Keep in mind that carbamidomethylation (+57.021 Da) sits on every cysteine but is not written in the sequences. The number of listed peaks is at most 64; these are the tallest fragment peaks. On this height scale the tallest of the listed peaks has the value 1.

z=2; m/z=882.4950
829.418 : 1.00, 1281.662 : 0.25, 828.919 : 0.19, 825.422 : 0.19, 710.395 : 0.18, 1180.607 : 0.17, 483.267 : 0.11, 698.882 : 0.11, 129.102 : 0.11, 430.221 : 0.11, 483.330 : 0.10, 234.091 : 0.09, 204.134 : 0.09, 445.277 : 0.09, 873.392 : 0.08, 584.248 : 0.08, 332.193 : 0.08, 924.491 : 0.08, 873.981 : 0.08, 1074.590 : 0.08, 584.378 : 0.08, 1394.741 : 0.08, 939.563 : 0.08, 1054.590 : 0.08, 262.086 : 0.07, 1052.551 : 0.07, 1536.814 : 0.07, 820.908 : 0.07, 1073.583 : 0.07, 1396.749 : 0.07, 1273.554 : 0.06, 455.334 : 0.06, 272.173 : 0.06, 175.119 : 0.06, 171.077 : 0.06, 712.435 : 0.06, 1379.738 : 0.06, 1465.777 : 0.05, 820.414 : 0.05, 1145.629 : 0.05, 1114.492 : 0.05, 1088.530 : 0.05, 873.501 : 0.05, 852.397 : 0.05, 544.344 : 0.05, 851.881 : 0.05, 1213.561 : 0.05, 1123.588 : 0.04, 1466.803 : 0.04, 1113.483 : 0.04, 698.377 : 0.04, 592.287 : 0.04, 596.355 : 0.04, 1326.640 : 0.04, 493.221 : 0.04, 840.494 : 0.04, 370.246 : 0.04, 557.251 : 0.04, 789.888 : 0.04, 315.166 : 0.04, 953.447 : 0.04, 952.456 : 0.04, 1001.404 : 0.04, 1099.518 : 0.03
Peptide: KVAALTGAQVN(deam)NLPNPR, probability 99%
Error: +3.7 ppm; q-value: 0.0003; Residues the ladder does not order: K1-V2, P14-N15
Annotated peaks:
829.418 : 1.00 <unknown>, 1281.662 : 0.25 <y12>, 828.919 : 0.19 <unknown>, 825.422 : 0.19 <y7>, 710.395 : 0.18 <y6>, 1180.607 : 0.17 <y11>, 483.267 : 0.11 <y4>, 698.882 : 0.11 <unknown>, 129.102 : 0.11 <unknown>, 430.221 : 0.11 <unknown>, 483.330 : 0.10 <b5>, 234.091 : 0.09 <unknown>, 204.134 : 0.09 <unknown>, 445.277 : 0.09 <unknown>, 873.392 : 0.08 <unknown>, 584.248 : 0.08 <unknown>, 332.193 : 0.08 <unknown>, 924.491 : 0.08 <y8>, 873.981 : 0.08 <precursor-NH3(2+)>, 1074.590 : 0.08 <unknown>, 584.378 : 0.08 <b6>, 1394.741 : 0.08 <y13>, 939.563 : 0.08 <b10>, 1054.590 : 0.08 <b11>, 262.086 : 0.07 <unknown>, 1052.551 : 0.07 <y9>, 1536.814 : 0.07 <y15>, 820.908 : 0.07 <unknown>, 1073.583 : 0.07 <unknown>, 1396.749 : 0.07 <unknown>, 1273.554 : 0.06 <unknown>, 455.334 : 0.06 <a5>, 272.173 : 0.06 <y2>, 175.119 : 0.06 <y1>, 171.077 : 0.06 <unknown>, 712.435 : 0.06 <b8>, 1379.738 : 0.06 <unknown>, 1465.777 : 0.05 <y14>, 820.414 : 0.05 <unknown>, 1145.629 : 0.05 <unknown>, 1114.492 : 0.05 <unknown>, 1088.530 : 0.05 <unknown>, 873.501 : 0.05 <unknown>, 852.397 : 0.05 <unknown>, 544.344 : 0.05 <unknown>, 851.881 : 0.05 <unknown>, 1213.561 : 0.05 <unknown>, 1123.588 : 0.04 <y10>, 1466.803 : 0.04 <unknown>, 1113.483 : 0.04 <unknown>, 698.377 : 0.04 <unknown>, 592.287 : 0.04 <unknown>, 596.355 : 0.04 <y5>, 1326.640 : 0.04 <unknown>, 493.221 : 0.04 <unknown>, 840.494 : 0.04 <b9>, 370.246 : 0.04 <b4>, 557.251 : 0.04 <unknown>, 789.888 : 0.04 <unknown>, 315.166 : 0.04 <unknown>, 953.447 : 0.04 <unknown>, 952.456 : 0.04 <unknown>, 1001.404 : 0.04 <unknown>, 1099.518 : 0.03 <unknown>

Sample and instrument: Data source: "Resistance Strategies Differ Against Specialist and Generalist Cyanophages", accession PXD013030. Sample details: organism: Synechococcus; treatment: cyanophage infection. Cleavage enzyme: trypsin. Fragment spectra were generated by HCD and measured on Q Exactive.